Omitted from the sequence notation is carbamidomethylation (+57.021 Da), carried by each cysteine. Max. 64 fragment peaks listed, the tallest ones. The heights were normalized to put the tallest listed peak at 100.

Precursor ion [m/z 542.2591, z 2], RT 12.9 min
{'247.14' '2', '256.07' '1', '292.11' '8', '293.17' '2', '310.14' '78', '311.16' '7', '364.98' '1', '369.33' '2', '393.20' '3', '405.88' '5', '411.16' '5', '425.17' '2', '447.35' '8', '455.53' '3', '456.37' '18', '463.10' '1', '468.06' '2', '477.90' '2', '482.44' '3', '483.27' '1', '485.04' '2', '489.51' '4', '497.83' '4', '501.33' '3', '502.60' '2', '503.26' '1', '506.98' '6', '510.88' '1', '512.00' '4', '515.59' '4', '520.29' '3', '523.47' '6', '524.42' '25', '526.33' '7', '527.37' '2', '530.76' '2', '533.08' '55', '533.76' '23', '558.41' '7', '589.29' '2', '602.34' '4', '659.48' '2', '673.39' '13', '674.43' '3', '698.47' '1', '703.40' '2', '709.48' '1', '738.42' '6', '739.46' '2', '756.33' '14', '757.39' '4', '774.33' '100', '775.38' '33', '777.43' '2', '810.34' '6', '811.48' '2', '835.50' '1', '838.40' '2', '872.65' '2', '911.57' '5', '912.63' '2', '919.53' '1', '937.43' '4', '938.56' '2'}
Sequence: ATTHFTDYK (confident)
Error: +0.3 ppm; Bond coverage: 7 of 8; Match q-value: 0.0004; Protein: Pyridoxal 5'-phosphate synthase subunit PdxS (pdxS, P37527); Species: Bacillus subtilis; Measured neutral mass: 1082.504 Da; Cleavage: one end was not made by the enzyme; Residues the ladder does not order: A1-T2
Peaks accounted for: {"292.11": "y_2-H2O", "310.14": "y_2", "393.20": "b_4-H2O", "405.88": "y_6++", "411.16": "b_4", "425.17": "y_3", "447.35": "y_7-H2O++", "456.37": "y_7++", "526.33": "y_4", "527.37": "y_4 isotope", "533.08": "prec-H2O++", "558.41": "b_5", "673.39": "y_5", "674.43": "y_5 isotope", "756.33": "b_7-H2O", "757.39": "b_7-H2O isotope", "774.33": "b_7", "775.38": "b_7 isotope", "810.34": "y_6", "811.48": "y_6 isotope", "911.57": "y_7", "912.63": "y_7 isotope", "937.43": "b_8", "938.56": "b_8 isotope"}

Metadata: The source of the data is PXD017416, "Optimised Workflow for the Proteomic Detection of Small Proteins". This one is from Bacillus subtilis subsp. subtilis str. 168. The sample: strain: 168 trp+; material: cells (intracellular proteins); extract: Lys-C digest; method: LTQ Orbitrap Elite, CID. Peptides were fragmented with CID. Fragment masses are of low resolution, good to about 0.5 m/z.